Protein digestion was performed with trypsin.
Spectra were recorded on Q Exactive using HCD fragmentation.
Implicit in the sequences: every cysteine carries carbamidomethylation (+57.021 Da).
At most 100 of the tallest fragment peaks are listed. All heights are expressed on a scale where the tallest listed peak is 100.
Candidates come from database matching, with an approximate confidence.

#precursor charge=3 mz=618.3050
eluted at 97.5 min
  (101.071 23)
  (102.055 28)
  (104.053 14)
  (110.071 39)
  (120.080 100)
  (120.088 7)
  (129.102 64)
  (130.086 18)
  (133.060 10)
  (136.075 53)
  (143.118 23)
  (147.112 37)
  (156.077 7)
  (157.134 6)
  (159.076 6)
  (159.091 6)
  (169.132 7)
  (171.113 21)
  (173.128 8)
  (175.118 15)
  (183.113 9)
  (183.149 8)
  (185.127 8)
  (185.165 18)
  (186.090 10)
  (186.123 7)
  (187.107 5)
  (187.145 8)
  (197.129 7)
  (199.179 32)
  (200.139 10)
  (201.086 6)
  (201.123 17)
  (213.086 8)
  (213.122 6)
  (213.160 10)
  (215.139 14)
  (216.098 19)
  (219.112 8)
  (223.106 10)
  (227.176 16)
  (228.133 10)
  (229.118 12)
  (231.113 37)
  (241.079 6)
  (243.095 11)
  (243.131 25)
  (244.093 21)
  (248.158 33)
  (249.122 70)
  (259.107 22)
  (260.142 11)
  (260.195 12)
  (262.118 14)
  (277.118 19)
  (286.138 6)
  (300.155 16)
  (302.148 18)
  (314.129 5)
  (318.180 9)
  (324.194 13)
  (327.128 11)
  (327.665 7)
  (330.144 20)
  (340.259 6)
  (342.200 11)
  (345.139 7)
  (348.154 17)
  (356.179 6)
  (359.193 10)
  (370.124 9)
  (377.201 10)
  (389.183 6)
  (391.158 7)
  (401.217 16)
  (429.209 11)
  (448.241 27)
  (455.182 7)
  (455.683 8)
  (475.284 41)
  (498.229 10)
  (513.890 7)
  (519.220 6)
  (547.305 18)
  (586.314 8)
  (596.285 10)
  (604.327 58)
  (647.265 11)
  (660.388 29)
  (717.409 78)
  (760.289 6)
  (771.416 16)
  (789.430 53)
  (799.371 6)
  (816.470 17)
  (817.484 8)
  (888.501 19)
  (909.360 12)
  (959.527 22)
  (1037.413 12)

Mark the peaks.
y1 (147.11), y2 (260.20), y4 (475.28), y5 (604.33), y6 (717.41), y7 (816.47), b2 (260.14), b3 (389.18), b5 (647.27), b7 (909.36), b7 2+ (455.18), b8 (1037.41), y1-H2O (129.10), y1-NH3 (130.09), y5-H2O (586.31), b3-H2O 2+ (186.09), int ETN-H2O (327.13), int VIE (342.20), int ETN (345.14), int FDQ (391.16), imm Q (101.07), imm E (102.06), imm M (104.05), imm F (120.08)

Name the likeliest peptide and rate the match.
1. MKEEEFDQVIETNLK [99%]

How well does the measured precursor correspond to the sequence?
m/z (calc) = 618.3048; error = +0.4 ppm.

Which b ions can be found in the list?
b2, b3, b5, b7 and b8.

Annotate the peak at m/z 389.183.
m/z 389.183 = b3; the first 3 residues (MKE), charge 1+.